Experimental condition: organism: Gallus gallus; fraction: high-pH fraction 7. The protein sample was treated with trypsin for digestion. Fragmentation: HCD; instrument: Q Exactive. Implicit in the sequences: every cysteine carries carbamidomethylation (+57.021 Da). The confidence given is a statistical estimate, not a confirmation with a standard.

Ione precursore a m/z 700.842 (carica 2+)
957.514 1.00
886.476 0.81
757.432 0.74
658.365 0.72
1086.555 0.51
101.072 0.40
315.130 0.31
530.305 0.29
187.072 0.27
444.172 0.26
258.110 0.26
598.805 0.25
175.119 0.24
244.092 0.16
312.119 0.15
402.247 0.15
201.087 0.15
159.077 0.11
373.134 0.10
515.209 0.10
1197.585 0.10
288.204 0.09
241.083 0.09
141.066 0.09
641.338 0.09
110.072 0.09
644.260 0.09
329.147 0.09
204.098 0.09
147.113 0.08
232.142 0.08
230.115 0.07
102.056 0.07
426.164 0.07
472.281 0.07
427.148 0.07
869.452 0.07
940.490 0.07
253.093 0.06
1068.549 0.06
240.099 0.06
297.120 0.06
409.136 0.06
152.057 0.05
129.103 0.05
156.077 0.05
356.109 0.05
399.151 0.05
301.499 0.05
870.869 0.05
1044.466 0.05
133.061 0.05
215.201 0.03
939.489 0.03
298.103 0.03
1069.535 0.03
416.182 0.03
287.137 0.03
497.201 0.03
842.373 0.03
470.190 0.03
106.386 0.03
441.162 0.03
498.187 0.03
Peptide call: ADQEAEVQQNLR
P(correct): 0.99
Mods: none
Monoisotopic mass: 1399.6692 Da
Matched intensity: 83%
Backbone bonds with an ion: 10 of 11
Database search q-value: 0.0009
Precursor neutral mass: 1399.669 Da
Residues the ladder does not order: A1-D2
Interpreted peaks:
957.514 1.00 <y8>
886.476 0.81 <y7>
757.432 0.74 <y6>
658.365 0.72 <y5>
1086.555 0.51 <y9>
101.072 0.40 <immonium Q>
315.130 0.31 <b3>
530.305 0.29 <y4>
187.072 0.27 <b2>
444.172 0.26 <b4>
258.110 0.26 <int(QE)>
598.805 0.25 <y10-H2O²⁺>
175.119 0.24 <y1>
244.092 0.16 <int(DQ)>
312.119 0.15 <unknown>
402.247 0.15 <y3>
201.087 0.15 <int(EA)>
159.077 0.11 <a2>
373.134 0.10 <int(DQE)>
515.209 0.10 <b5>
1197.585 0.10 <y10-NH3>
288.204 0.09 <y2>
241.083 0.09 <unknown>
141.066 0.09 <unknown>
641.338 0.09 <y5-NH3>
110.072 0.09 <unknown>
644.260 0.09 <unknown>
329.147 0.09 <int(QEA)>
204.098 0.09 <unknown>
147.113 0.08 <unknown>
232.142 0.08 <unknown>
230.115 0.07 <int(QE-CO)>
102.056 0.07 <immonium E>
426.164 0.07 <b4-H2O>
472.281 0.07 <unknown>
427.148 0.07 <b4-NH3>
869.452 0.07 <y7-NH3>
940.490 0.07 <y8-NH3>
253.093 0.06 <unknown>
1068.549 0.06 <y9-H2O>
240.099 0.06 <int(QE-H2O)>
297.120 0.06 <b3-H2O>
409.136 0.06 <unknown>
152.057 0.05 <unknown>
129.103 0.05 <unknown>
156.077 0.05 <unknown>
356.109 0.05 <unknown>
399.151 0.05 <unknown>
301.499 0.05 <unknown>
870.869 0.05 <unknown>
1044.466 0.05 <unknown>
133.061 0.05 <unknown>
215.201 0.03 <unknown>
939.489 0.03 <unknown>
298.103 0.03 <b3-NH3>
1069.535 0.03 <y9-NH3>
416.182 0.03 <unknown>
287.137 0.03 <a3>
497.201 0.03 <b5-H2O>
842.373 0.03 <unknown>
470.190 0.03 <unknown>
106.386 0.03 <unknown>
441.162 0.03 <unknown>
498.187 0.03 <b5-NH3>